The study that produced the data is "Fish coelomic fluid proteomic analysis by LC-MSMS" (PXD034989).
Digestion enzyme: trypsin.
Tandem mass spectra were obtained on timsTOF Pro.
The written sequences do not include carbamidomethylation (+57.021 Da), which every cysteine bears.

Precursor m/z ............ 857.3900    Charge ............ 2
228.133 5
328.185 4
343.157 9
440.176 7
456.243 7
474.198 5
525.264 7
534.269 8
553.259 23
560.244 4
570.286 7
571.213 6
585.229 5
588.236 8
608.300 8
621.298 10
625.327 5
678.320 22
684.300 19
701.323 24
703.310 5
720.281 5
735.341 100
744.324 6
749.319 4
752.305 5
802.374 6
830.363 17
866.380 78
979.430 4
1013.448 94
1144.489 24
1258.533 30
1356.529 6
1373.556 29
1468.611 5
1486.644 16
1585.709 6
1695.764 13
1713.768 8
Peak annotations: 534.27 = y4, 621.30 = y5 +S, 678.32 = y6 +G, 735.34 = y7 +G, 866.38 = y8 +M, 1013.45 = y9 +F, 1144.49 = y10 +M, 1258.53 = y11 +N, 1373.56 = y12 +D, 1486.64 = y13 +L, 1585.71 = y14 +V, 228.13 = b3 +GAV, 456.24 = b5 +LD, 570.29 = b6 +N, 701.32 = b7 +M, 979.43 = b9 +FM, 1356.53 = y12-17, 553.26 = b6-17, 684.30 = b7-17, 1713.77 = p, 328.19 = internal-VLD, 343.16 = internal-LDN, 474.20 = internal-LDNM
Suggested sequence: GAVLDNMFMGGSCNIK [99%]
PTMs: only the fixed ones; Precursor mass error: -1.7 ppm; Intensity explained: 82%; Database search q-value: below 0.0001; Neutral mass: 1712.765 Da; Residues the ladder does not order: G1-A2, C13-K16